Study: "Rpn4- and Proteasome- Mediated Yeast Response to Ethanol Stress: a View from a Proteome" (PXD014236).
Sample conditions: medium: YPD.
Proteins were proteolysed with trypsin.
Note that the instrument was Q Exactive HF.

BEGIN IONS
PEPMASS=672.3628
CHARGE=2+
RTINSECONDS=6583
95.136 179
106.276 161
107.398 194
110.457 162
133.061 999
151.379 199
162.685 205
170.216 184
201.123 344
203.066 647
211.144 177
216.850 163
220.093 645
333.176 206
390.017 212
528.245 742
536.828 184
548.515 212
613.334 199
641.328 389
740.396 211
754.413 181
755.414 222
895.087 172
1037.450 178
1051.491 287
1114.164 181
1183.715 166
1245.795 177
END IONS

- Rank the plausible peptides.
  1. LPPGFEIVSALSN	99%

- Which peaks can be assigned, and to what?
  133.061: y1+ | 203.066: y2-NH3+ | 211.144: b2+ | 220.093: y2+ | 333.176: y3+ | 528.245: internal PPGFE | 613.334: a6+ | 641.328: b6+ | 754.413: b7+